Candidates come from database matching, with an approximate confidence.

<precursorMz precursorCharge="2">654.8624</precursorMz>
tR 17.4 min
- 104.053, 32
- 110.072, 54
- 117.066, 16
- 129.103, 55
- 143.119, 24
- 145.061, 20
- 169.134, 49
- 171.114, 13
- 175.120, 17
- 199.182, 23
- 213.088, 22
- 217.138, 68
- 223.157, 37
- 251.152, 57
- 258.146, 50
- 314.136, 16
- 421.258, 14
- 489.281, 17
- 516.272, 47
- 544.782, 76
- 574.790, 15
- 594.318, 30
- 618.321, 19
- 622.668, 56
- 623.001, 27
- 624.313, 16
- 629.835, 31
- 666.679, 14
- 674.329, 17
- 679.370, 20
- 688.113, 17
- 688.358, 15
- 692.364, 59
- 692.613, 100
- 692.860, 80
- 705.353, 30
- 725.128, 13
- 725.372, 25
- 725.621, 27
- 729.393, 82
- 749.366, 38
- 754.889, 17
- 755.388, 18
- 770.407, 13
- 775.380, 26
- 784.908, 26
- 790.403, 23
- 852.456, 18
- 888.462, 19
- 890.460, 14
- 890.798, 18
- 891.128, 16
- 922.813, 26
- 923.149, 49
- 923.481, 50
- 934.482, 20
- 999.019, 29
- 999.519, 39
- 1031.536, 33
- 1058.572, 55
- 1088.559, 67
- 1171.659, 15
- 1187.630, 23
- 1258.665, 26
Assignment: HLGIITGPNMAGK
Posterior probability: 0.90
PTMs: none
Formula: C57H97N17O16S
Calculated monoisotopic mass: 1307.7020 Da
Precursor mass error: +6.3 ppm
Cleavages seen: 5 of 12
Protein: DNA mismatch repair protein MutS (mutS, A0A8S0WGJ1)
Protein positions: 597-609
Organism: Acididesulfobacillus acetoxydans
Precursor neutral mass: 1307.710 Da
Residues whose order the peaks leave open: G3-I4, G7-K13
Fragment matches: y7 = 674.329; y8 = 775.380; y9 = 888.462; y11 = 1058.572; y12 = 1171.659; b2 = 251.152; b4 = 421.258; y1-H2O = 129.103; y3-NH3 = 258.146; b11-NH3 = 1088.559; b11-NH3++ = 544.782; a2 = 223.157; immonium M = 104.053; immonium H = 110.072
Another precursor seems to contribute: SGIIMPDTAKEKPQEGEVVAVGPGKMEKGER/5 at m/z 654.34, with b2 = 145.061; y1 = 175.120; y4 = 489.281; y5 = 618.321; y6 = 749.366; y8 = 934.482; y9 = 1031.536; y11 = 1187.630; y12 = 1258.665

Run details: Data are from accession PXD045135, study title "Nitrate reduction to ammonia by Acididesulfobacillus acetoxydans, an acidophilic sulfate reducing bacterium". Species sampled: Acididesulfobacillus acetoxydans. Experimental condition: strain: DSM 29876; material: cells; medium: anoxic basal medium with glycerol and yeast extract; time: mid-exponential phase; treatment: nitrate as electron acceptor (20 mM nitrate). The proteins were cleaved with trypsin. For these measurements the instrument was Orbitrap Exploris 480 and fragmentation was done by HCD.